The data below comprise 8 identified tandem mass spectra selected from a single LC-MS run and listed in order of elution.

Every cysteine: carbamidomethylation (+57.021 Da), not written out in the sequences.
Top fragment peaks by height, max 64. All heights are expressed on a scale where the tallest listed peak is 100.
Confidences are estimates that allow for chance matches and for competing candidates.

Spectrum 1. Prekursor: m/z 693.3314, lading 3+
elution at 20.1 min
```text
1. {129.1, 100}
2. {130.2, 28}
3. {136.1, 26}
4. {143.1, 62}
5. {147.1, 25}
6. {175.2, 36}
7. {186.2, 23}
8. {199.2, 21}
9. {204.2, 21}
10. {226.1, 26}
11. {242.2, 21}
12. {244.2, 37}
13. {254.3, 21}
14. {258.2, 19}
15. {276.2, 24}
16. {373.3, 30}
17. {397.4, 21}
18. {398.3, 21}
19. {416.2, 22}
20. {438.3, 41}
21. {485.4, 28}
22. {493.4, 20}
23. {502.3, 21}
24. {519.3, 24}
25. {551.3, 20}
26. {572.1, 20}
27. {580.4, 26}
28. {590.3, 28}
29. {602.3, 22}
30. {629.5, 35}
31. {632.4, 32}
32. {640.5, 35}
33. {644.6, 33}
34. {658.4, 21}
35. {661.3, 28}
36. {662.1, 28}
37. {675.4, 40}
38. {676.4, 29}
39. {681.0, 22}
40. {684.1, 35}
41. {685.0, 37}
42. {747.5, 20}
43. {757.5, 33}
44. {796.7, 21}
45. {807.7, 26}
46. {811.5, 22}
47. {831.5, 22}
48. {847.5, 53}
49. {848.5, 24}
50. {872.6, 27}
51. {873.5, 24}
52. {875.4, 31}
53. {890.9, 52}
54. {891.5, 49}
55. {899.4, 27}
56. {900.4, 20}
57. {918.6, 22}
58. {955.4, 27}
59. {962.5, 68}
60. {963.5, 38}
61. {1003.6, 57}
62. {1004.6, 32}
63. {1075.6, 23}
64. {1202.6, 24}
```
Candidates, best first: {"LRQSM(ox)NEQIDGVTAENEK": 0.99}
Explained peaks: y1-H2O at 129.1 | y9 at 962.5 | b8 at 1003.6 | y8 at 847.5 | b7(2+) at 438.3 | y9 M+1 at 963.5 | b8 M+1 at 1004.6 | b5 at 632.4 | b7 at 875.4 | b4 at 485.4 | y5 at 590.3 | y1 at 147.1 | y2 at 276.2 | y8 M+1 at 848.5 | y4 at 519.3 | y10 at 1075.6 | y11(2+) at 602.3 | y4-NH3 or b8(2+) at 502.3 | b3 at 398.3

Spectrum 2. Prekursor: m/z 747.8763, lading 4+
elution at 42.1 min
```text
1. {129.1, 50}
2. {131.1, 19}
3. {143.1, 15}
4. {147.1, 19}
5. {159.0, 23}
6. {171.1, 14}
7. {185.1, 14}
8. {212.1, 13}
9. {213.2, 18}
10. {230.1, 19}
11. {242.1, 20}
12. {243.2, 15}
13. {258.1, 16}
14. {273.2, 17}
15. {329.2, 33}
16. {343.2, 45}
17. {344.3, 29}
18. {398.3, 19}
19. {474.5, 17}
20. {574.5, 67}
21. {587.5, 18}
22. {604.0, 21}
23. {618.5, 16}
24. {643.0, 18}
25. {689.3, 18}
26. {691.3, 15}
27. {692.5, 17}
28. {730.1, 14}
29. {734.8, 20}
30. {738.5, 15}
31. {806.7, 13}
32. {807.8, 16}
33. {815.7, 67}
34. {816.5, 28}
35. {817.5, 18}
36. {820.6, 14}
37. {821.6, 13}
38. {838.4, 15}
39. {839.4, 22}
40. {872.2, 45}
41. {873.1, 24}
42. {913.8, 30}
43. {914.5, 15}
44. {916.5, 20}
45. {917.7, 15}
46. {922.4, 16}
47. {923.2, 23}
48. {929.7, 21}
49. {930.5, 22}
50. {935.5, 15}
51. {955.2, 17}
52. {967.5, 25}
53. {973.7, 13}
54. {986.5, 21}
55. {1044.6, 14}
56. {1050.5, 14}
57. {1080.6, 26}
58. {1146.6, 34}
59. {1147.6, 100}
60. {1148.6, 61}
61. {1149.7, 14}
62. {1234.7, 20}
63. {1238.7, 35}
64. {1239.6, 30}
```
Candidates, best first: {"AADQEKSEAVDRVTELTTQTNNLQQAK": 0.99}
Explained peaks: b15(2+) or y7 at 815.7 | y1-H2O at 129.1 | b16(2+) at 872.2 | y3-NH3 at 329.2 | y16(2+) at 923.2 | b9 at 930.5 | b23(3+) at 839.4 | y8 at 916.5 | y1 at 147.1 | a3 at 230.1 | y5 at 587.5 | y4 at 474.5 | b17(2+) at 922.4 | b3 at 258.1 | y8 M+1 at 917.7 | b2 at 143.1 | y9 at 1044.6

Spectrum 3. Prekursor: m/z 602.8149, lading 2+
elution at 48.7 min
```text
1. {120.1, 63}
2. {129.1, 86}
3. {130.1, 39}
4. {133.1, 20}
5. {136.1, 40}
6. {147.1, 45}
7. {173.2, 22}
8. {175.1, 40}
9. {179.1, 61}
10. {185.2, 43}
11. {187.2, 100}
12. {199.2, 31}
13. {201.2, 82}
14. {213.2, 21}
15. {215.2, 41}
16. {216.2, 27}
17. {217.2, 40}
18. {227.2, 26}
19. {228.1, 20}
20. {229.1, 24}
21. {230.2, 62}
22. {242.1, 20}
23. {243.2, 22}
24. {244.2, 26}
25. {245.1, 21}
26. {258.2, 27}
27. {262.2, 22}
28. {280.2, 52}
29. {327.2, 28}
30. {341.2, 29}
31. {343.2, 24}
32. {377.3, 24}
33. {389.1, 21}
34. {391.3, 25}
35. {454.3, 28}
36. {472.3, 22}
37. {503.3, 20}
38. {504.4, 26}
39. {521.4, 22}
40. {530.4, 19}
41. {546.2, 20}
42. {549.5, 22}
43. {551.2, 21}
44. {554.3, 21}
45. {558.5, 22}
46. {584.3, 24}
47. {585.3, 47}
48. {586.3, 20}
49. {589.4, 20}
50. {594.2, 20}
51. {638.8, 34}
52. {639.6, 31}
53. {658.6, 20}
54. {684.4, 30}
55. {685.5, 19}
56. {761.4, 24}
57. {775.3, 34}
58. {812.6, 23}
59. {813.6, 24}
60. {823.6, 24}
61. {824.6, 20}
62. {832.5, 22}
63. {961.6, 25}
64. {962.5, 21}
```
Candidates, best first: {"KLDDIVQLTC": 0.90}
Explained peaks: y1 at 179.1 | y2 at 280.2 | b5 at 585.3 | b6 at 684.4 | b4-H2O at 454.3 | b7 at 812.6 | y2-H2O at 262.2 | y4 at 521.4 | b4 at 472.3 | y4-H2O at 503.3 | b2 at 242.1 | b5 M+1 at 586.3 | precursor-H2O(2+) at 594.2

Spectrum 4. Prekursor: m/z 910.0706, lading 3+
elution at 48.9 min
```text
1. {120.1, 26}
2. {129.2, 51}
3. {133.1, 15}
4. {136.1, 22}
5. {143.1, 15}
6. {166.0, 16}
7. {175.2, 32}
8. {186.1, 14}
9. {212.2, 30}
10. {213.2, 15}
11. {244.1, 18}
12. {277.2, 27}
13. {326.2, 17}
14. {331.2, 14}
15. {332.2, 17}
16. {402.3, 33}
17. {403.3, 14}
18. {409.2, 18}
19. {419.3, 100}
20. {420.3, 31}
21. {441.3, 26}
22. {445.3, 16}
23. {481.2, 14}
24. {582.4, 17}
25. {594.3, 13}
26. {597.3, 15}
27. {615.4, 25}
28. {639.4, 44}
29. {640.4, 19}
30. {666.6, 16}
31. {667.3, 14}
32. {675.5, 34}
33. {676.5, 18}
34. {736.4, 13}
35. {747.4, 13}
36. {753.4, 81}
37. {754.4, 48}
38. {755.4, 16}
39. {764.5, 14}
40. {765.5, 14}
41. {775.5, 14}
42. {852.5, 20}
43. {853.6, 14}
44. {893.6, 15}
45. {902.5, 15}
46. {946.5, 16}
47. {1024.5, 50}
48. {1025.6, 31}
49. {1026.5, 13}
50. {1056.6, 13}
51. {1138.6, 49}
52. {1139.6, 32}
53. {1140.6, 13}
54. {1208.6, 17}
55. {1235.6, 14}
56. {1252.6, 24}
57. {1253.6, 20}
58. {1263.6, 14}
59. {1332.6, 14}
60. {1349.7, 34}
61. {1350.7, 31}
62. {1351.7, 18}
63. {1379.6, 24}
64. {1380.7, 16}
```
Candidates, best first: {"GKVCGLCGNFDGNPNNDGVNGYPFR": 0.99}
Explained peaks: y3 at 419.3 | y6 at 753.4 | y9 at 1024.5 | y10 at 1138.6 | y6 M+1 at 754.4 | y5 at 639.4 | y12 at 1349.7 | y12(2+) at 675.5 | y3-NH3 at 402.3 | y1 at 175.2 | y10 M+1 at 1139.6 | y12 M+1 at 1350.7 | y3 M+1 at 420.3 | y9 M+1 at 1025.6 | imm. F at 120.1 | b6 at 615.4 | y11 at 1252.6 | b13 at 1379.6 | imm. Y at 136.1 | y11 M+1 at 1253.6 | y7 at 852.5 | y5 M+1 at 640.4 | y4 at 582.4 | b11 at 1208.6 | b13 M+1 at 1380.7 | b9 at 946.5 | b4 at 445.3 | b3(2+) at 143.1 | b6-H2O at 597.3 | b7 at 775.5 | y12-NH3 at 1332.6 | y11-NH3 at 1235.6 | b2 at 186.1 | y7 M+1 at 853.6 | a7 at 747.4 | y6-NH3 at 736.4

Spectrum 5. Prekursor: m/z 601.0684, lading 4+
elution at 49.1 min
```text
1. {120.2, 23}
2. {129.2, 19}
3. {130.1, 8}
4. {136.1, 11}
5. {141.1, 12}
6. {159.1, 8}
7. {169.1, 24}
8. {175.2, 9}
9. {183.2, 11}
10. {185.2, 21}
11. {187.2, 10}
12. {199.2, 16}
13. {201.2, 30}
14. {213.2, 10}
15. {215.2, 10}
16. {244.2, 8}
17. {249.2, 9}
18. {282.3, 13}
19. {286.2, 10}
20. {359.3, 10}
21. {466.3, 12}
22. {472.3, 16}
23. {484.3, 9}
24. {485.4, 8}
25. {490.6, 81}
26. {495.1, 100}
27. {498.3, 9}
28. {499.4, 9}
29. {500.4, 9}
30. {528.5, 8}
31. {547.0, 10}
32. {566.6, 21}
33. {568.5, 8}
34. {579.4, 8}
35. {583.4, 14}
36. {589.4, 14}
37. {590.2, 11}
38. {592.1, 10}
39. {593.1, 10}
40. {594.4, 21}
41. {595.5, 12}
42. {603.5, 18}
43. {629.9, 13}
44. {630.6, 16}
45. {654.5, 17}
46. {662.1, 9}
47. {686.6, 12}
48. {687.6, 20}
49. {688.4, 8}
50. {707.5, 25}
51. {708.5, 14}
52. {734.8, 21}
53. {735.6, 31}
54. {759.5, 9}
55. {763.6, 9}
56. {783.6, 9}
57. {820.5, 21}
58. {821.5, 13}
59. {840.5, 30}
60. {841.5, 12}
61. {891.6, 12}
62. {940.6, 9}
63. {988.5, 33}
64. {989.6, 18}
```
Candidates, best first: {"APM(ox)VVGHEPTGIVSAVGEGVTHLK": 0.99}
Explained peaks: y8 at 840.5 | b2 at 169.1 | y15(2+) at 734.8 | b14-H2O(2+) at 687.6 | y1-H2O at 129.2 | b12(2+) at 603.5 | y6 at 654.5 | y8 M+1 at 841.5 | a2 at 141.1 | b11(2+) at 547.0 | y7 at 783.6 | y4 at 498.3 | y5-H2O at 579.4

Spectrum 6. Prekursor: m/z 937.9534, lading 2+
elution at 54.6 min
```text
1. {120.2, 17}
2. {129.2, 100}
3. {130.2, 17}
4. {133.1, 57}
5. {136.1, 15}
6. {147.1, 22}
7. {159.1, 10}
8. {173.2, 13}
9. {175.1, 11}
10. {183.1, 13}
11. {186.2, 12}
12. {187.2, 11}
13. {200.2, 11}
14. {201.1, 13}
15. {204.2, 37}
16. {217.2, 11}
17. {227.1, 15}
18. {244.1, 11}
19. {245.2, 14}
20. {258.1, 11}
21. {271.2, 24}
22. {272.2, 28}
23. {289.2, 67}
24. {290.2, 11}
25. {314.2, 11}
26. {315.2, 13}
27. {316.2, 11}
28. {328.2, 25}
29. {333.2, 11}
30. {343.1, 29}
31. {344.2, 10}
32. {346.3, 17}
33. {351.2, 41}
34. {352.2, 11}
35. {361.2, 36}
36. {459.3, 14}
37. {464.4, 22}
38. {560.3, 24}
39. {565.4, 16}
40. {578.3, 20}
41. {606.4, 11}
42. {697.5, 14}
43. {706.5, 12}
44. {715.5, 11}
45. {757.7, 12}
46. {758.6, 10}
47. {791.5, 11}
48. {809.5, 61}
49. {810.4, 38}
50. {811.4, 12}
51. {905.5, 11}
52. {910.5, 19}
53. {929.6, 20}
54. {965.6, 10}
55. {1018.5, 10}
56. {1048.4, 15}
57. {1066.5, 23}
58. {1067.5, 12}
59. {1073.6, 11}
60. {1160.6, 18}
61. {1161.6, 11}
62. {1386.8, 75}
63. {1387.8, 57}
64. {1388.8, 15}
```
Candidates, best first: {"EACKPESYTPFTLFGK": 0.99}
Explained peaks: y1-H2O at 129.2 | y12 at 1386.8 | y7 at 809.5 | y12 M+1 at 1387.8 | y3 at 351.2 | y7 M+1 at 810.4 | y2 at 204.2 | b3 at 361.2 | b3-H2O at 343.1 | b9 at 1066.5 | y4 at 464.4 | y1 at 147.1 | y8 at 910.5 | y10 at 1160.6 | imm. F at 120.2 | y5 at 565.4 | b9-H2O at 1048.4 | imm. Y at 136.1 | b2 at 201.1 | b2-H2O at 183.1 | a2 at 173.2 | y2-H2O at 186.2 | b12(2+) at 706.5 | b9 M+1 at 1067.5 | y9 at 1073.6 | y3 M+1 at 352.2 | y7-H2O at 791.5 | y10 M+1 at 1161.6 | a3 or y3-H2O at 333.2 | b8 at 965.6

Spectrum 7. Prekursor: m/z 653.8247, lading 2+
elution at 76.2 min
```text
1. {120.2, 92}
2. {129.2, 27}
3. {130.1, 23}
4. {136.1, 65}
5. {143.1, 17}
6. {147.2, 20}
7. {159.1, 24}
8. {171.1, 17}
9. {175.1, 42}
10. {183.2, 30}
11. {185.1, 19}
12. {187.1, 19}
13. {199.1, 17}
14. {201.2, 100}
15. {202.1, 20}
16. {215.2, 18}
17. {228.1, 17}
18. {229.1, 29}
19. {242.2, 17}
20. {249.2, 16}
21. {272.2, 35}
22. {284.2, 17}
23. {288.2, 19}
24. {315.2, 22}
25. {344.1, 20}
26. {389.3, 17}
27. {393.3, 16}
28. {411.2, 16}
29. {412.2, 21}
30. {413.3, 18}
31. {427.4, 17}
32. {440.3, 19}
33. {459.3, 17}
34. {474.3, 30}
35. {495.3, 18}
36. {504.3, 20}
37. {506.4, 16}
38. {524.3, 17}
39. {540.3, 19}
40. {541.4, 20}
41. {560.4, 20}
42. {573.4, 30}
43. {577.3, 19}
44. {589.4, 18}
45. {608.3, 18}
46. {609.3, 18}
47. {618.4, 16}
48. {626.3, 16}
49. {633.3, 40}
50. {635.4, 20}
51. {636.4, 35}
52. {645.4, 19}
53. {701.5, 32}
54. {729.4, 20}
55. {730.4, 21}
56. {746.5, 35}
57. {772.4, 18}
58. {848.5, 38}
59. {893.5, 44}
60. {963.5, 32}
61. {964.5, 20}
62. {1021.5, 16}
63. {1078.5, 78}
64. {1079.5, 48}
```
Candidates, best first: {"DLDDFQVWLR": 0.99}
Explained peaks: a2 at 201.2 | imm. F at 120.2 | y8 at 1078.5 | y8 M+1 at 1079.5 | y1 at 175.1 | y6 at 848.5 | y5 at 701.5 | y7 at 963.5 | y4 at 573.4 | y3 at 474.3 | b2 at 229.1 | imm. W at 159.1 | b3 at 344.1 | y7 M+1 at 964.5 | y2 at 288.2 | b4 at 459.3

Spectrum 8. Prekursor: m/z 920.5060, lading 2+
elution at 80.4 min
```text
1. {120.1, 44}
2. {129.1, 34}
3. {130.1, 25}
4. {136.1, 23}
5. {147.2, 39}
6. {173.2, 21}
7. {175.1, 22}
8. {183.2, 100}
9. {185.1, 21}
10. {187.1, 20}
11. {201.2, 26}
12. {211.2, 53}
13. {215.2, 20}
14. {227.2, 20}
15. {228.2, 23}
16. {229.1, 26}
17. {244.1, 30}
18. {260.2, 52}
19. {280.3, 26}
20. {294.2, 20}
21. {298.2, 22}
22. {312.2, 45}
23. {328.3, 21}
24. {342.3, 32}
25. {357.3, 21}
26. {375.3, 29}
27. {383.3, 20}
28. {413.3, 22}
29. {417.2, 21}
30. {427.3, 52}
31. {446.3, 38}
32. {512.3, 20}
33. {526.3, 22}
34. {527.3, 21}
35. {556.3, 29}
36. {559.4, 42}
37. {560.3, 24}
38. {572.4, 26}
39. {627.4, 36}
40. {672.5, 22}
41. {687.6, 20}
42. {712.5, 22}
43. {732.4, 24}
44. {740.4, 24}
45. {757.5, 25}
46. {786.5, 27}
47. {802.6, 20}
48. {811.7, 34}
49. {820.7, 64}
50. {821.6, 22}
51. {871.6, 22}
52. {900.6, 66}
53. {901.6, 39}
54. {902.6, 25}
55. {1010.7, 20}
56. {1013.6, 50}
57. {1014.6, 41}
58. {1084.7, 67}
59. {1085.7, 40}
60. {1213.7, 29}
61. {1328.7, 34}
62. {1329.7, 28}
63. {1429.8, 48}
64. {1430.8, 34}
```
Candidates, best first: {"LSPLTDEAINNILADLK": 0.99}
Explained peaks: b2-H2O at 183.2 | y10 at 1084.7 | y8 at 900.6 | y15(2+) at 820.7 | y2 at 260.2 | y9 at 1013.6 | y13 at 1429.8 | y5 at 559.4 | y10 M+1 at 1085.7 | y1 at 147.2 | y8 M+1 at 901.6 | y4 at 446.3 | b6 at 627.4 | y1-H2O at 129.1 | y13 M+1 at 1430.8 | y12 at 1328.7 | y3 at 375.3 | y11 at 1213.7 | y12 M+1 at 1329.7 | y7 at 786.5 | b3-H2O at 280.3 | b2 at 201.2 | b3 at 298.2 | y6 at 672.5 | y3-H2O at 357.3 | a2 at 173.2 | a4 at 383.3 | b5 at 512.3

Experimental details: Organism(s): Exaiptasia diaphana. Conditions of this sample: material: host tissue fraction (symbionts removed). Proteolysis: trypsin. Fragmentation was carried out by HCD, with Orbitrap Fusion Lumos as the instrument. The fragment scans are low resolution (about ±0.5 m/z).